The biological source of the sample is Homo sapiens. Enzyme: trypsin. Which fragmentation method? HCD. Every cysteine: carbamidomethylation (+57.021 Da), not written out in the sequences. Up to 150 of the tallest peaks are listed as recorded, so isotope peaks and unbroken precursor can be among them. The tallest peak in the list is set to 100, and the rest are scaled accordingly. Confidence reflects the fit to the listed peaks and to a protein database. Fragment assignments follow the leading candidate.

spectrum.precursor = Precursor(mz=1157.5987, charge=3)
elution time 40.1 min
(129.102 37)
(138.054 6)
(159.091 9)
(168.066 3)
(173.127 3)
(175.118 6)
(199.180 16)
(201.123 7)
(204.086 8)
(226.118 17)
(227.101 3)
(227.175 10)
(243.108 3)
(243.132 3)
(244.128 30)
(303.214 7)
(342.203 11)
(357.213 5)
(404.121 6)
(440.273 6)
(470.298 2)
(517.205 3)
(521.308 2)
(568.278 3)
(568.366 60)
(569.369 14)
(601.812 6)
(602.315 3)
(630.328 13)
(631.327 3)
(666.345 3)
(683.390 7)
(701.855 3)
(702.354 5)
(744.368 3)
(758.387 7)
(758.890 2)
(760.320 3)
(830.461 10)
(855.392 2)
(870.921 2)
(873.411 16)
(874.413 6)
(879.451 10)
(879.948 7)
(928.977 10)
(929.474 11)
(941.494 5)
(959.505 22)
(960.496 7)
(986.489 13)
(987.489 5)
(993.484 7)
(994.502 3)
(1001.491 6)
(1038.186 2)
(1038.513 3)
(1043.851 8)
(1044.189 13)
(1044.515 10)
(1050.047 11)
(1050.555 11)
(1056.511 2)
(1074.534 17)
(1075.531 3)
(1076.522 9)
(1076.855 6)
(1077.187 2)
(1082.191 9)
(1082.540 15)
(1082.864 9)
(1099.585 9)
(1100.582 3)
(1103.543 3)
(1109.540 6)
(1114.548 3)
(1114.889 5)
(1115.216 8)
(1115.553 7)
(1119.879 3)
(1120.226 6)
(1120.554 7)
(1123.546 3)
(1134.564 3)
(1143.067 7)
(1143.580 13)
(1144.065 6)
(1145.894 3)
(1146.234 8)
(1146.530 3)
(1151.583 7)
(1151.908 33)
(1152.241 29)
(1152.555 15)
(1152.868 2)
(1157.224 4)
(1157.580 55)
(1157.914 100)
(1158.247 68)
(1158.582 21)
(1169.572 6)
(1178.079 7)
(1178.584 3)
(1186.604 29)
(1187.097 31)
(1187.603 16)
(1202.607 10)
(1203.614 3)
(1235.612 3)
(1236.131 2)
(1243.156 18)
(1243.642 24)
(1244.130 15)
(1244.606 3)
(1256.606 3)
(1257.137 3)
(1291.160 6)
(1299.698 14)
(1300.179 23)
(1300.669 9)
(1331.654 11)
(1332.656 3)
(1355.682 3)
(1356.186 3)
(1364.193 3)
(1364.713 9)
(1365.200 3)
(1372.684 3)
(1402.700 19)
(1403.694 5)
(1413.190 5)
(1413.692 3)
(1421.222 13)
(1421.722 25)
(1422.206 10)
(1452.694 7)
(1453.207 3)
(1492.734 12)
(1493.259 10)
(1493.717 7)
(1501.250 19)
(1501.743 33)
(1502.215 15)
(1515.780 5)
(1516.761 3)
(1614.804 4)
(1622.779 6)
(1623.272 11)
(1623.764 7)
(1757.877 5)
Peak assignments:
- y_2 +RK, 303.214
- y_4 +HK, 568.366
- y_5 +D, 683.390
- y_6 +F, 830.461
- y_7 +E, 959.505
- y_8 +D, 1074.534
- y_9 +K, 1202.607
- y_9++, 601.812
- y_10 +E, 1331.654
- y_10++, 666.345
- y_11 +A, 1402.700
- y_11++, 701.855
- y_12 +L, 1515.780
- y_12++, 758.387
- y_14 +NQ, 1757.877
- y_14++, 879.451
- y_15++ +V, 928.977
- y_16++ +E, 993.484
- y_17++ +L, 1050.047
- y_18++ +W, 1143.067
- y_20++ +LS, 1243.156
- y_21++ +L, 1299.698
- y_22++ +E, 1364.193
- y_23++ +N, 1421.222
- y_24++ +C, 1501.250
- y_26++ +DK, 1622.779
- b_2 +IL, 227.175
- b_3 +D, 342.203
- b_4 +K, 470.298
- b_5 +C, 630.328
- b_6 +N, 744.368
- b_7 +E, 873.411
- b_8 +L, 986.489
- b_9 +L, 1099.585
- b_10 +S, 1186.604
- b_11 +W, 1372.684
- b_13 +LE, 1614.804
- y_1-H2O, 129.102
- y_7-H2O, 941.494
- y_8-H2O, 1056.511
- y_14-NH3++, 870.921
- y_18-NH3++, 1134.564
- y_19-NH3++, 1178.079
- y_21-NH3++, 1291.160
- y_24-NH3++, 1492.734
- b_7-H2O, 855.392
- b_9-NH3, 1082.540
- b_10-NH3, 1169.572
- b_11-NH3, 1355.682
- a_2, 199.180
- precursor-H2O+++, 1151.583
- precursor-NH3+++, 1151.908
- internal-LS-CO, 173.127
- internal-LS, 201.123
- internal-NQ, 243.108
- internal-EL, 243.132
- internal-DK, 244.128
- internal-LDK, 357.213
- internal-CNE, 404.121
- internal-CNEL, 517.205
- imm. W, 159.091
- y_4 M+1, 569.369
- y_9++ M+1, 602.315
- b_5 M+1, 631.327
- y_12++ M+1, 758.890
- b_7 M+1, 874.413
- y_14++ M+1, 879.948
- y_15++ M+1, 929.474
- b_8 M+1, 987.489
- y_17++ M+1, 1050.555
- y_8 M+1, 1075.531
- b_9 M+1, 1100.582
- precursor-NH3+++ M+1, 1152.241
- y_19-NH3++ M+1, 1178.584
- b_10 M+1, 1187.603
- y_9 M+1, 1203.614
- y_10 M+1, 1332.656
- y_11 M+1, 1403.694
- y_23++ M+1, 1421.722
- y_24++ M+1, 1501.743
- y_26++ M+1, 1623.272
- y_26++ M+2, 1623.764
Best match: ILDKCNELLSWLEVNQLAEKDEFDHKRK - 99%
Elemental formula: C153H244N42O48S
Calculated mass: 3469.7664 Da
Cleavages seen: 23 of 27
Species: Homo sapiens
Observed mass: 3469.774 Da